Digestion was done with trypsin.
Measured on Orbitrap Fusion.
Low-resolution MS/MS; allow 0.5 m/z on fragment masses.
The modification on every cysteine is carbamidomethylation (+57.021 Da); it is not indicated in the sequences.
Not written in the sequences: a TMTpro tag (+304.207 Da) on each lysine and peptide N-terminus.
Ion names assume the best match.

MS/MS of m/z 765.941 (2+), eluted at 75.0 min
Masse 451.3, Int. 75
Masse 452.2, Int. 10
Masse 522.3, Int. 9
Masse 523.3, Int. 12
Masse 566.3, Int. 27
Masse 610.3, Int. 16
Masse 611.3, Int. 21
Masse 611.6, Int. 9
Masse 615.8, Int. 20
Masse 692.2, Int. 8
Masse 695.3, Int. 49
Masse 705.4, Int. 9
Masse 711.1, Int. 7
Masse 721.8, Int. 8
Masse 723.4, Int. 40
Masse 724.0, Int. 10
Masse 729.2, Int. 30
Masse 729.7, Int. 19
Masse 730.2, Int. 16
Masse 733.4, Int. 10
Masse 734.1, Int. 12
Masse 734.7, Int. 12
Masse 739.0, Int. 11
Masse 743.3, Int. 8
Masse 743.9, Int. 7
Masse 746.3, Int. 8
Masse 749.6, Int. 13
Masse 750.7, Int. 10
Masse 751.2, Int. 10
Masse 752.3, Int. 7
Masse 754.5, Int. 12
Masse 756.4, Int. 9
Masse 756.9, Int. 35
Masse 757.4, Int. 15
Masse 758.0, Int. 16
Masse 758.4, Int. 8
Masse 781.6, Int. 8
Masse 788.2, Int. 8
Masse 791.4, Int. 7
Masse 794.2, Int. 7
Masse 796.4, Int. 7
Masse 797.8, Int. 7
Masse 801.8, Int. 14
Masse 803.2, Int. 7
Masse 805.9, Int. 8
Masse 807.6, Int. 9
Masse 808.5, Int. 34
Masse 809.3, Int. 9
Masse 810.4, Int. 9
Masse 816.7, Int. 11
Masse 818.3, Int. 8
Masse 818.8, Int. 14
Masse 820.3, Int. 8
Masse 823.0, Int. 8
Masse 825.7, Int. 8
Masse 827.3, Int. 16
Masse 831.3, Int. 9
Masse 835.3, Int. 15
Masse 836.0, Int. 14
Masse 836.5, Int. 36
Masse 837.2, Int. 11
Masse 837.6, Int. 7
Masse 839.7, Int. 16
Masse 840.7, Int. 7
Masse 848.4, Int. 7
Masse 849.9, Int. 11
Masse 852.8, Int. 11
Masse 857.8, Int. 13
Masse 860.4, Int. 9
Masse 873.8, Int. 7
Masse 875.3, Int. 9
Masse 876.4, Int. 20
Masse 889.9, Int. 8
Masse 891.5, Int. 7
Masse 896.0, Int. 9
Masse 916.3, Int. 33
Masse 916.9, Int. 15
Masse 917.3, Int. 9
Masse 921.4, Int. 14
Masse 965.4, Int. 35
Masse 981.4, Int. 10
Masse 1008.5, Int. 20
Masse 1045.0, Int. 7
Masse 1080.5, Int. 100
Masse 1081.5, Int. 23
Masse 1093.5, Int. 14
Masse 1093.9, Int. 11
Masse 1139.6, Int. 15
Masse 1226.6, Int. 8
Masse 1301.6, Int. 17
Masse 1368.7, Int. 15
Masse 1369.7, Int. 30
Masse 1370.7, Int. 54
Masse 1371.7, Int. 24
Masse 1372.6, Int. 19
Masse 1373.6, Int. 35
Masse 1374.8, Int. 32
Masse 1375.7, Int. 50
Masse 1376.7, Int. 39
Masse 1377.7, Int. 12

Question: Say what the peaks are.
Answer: 451.3 y1 +K, 566.3 y2 +D, 695.3 y3 +E, 808.5 y4 +L, 921.4 y5 +L, 1008.5 y6 +S, 1139.6 y7 +M, 523.3 b2 +SM, 610.3 b3 +S, 723.4 b4 +L, 836.5 b5 +L, 965.4 b6 +E, 1080.5 b7 +D, 791.4 y4-NH3, 705.4 b4-H2O, 756.9 p-H2O(2+), 452.2 y1 isotope, 809.3 y4 isotope, 1081.5 b7 isotope

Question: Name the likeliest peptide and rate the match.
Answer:
#1 SMSLLEDK [secure]

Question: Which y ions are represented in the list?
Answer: y1, y2, y3, y4, y5, y6 and y7.

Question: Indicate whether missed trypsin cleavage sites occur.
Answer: No missed sites.

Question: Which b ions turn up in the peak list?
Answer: b2, b3, b4, b5, b6 and b7.